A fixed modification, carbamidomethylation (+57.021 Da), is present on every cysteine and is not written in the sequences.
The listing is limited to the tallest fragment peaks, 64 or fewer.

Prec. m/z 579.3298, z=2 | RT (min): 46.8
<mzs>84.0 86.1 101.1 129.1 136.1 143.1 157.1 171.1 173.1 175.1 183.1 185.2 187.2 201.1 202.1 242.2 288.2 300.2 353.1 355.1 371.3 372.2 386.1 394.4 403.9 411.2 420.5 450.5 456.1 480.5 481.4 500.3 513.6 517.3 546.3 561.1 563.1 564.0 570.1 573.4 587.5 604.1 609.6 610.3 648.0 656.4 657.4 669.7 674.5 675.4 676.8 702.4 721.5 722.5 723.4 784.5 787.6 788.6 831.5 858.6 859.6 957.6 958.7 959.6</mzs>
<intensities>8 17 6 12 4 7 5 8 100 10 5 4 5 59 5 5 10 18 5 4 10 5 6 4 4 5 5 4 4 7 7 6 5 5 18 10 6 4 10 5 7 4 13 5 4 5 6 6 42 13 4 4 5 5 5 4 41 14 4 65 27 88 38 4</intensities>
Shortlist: {"TVVALQEEIR": "firm"}
Mods: none
Intensity explained: 71%
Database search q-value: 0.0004
Protein: G protein gamma domain-containing protein (TGME49_252880, S8FDT0)
Protein positions: 2465-2474
Measured neutral mass: 1156.645 Da
Peak annotations:
- 86.1: imm(L/I)
- 157.1: y1-18
- 173.1: a2
- 175.1: y1
- 183.1: b2-18
- 201.1: b2
- 288.2: y2
- 300.2: b3
- 371.3: b4
- 394.4: y6(2+)
- 546.3: y4
- 656.4: y5-18
- 657.4: y5-17
- 674.5: y5
- 675.4: y5 M+1
- 723.4: b7-18
- 787.6: y6
- 788.6: y6 M+1
- 858.6: y7
- 859.6: y7 M+1
- 957.6: y8
- 958.7: y8 M+1

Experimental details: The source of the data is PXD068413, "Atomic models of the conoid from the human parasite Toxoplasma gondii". Origin (species): Toxoplasma gondii. Protease used: trypsin. The mass spectrometer was Orbitrap Eclipse. MS2 resolution: low (0.5 m/z tolerance).